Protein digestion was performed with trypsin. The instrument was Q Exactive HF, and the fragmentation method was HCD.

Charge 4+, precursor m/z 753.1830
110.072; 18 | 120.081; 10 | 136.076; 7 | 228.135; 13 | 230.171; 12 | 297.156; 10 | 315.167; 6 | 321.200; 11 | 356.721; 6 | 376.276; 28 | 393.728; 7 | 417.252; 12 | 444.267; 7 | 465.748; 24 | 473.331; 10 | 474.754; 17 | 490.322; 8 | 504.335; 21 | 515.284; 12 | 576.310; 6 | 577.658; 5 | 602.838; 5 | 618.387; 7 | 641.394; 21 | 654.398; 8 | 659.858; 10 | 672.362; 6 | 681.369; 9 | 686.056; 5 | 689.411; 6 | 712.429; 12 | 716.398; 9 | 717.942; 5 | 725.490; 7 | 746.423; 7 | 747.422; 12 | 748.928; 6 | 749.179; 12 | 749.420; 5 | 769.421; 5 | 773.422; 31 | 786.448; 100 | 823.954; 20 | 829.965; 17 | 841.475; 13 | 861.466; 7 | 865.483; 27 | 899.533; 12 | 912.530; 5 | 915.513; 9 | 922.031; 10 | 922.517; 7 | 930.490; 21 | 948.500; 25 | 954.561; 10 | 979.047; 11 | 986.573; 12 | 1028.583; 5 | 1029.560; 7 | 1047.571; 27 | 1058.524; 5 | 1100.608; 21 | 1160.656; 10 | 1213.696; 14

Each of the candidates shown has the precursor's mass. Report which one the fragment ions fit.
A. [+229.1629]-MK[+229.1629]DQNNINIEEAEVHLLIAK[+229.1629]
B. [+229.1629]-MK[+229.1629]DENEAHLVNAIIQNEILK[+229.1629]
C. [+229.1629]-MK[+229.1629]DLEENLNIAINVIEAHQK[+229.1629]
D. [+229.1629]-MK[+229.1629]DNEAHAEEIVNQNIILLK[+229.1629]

[+229.1629]-MK[+229.1629]DLEENLNIAINVIEAHQK[+229.1629], candidate C. In terms of matched b and y ions, the counts are 3 for A, 2 for B, 18 for C and 3 for D.

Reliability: 99%
Peak annotations: 773.422 (b9²⁺), 376.276 (y1), 865.483 (b11²⁺), 641.394 (y3), 504.335 (y2), 110.072 (imm(H)), 829.965 (b10²⁺), 841.475 (y5), 230.171 (intact tag), 417.252 (b3²⁺), 749.179 (p-NH3⁴⁺ iso1), 712.429 (y4), 321.200 (y3²⁺), 979.047 (b13²⁺), 954.561 (y6), 659.858 (b7²⁺), 922.031 (b12²⁺), 716.398 (b8²⁺), 356.721 (y4²⁺), 748.928 (p-NH3⁴⁺), 602.838 (b6²⁺), 1028.583 (b14²⁺)
Apparently also in the isolation window: [+229.1629]-LFQENSVLNSLPLNSLSR [z=3] - 490.322 (b2), 576.310 (y5), 618.387 (b3), 747.422 (b4), 786.448 (y7), 861.466 (b5), 899.533 (y8), 948.500 (b6), 1047.571 (b7), 1100.608 (y10), 1160.656 (b8), 1213.696 (y11)